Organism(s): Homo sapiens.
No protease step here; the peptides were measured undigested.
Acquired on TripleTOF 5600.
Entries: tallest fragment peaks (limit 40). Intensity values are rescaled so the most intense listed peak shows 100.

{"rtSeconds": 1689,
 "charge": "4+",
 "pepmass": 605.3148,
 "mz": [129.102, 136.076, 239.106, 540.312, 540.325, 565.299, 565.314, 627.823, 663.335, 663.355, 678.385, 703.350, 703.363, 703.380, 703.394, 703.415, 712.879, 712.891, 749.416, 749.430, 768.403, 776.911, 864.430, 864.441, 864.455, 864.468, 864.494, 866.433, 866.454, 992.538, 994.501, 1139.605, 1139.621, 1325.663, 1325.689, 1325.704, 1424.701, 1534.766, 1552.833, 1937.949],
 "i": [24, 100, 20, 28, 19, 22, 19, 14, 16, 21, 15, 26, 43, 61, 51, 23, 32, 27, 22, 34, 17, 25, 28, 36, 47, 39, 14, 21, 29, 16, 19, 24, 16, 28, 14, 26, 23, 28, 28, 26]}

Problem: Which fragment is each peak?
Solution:
y2 +YG	239.11
y5 +ARV	565.31
y6 +L	678.39
y7 +A	749.43
y8 +D	864.46
y9 +K	992.54
y10 +F	1139.62
y11^2 +D	627.82
y12 +A	1325.69
y12^2	663.36
y13^2 +V	712.88
y14 +Q	1552.83
y14^2	776.91
b5	540.31
b6 +Y	703.38
b7 +Y	866.43
b8 +Q	994.50
y14-H2O	1534.77
y14-NH3^2	768.40
imm(Y)	136.08

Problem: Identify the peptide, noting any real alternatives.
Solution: KPSINYYQVADFKDALARVYG
Confidence: 99%

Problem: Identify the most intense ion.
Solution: m/z 136.076 corresponds to imm(Y), i.e. the immonium ion of tyrosine.

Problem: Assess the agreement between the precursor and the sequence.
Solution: The calculated m/z comes out at 605.3168, for an error of -3.2 ppm.

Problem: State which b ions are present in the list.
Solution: b5, b6, b7 and b8.

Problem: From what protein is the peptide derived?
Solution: Ribonuclease T2 (RNASET2, O00584), residues 157 to 177.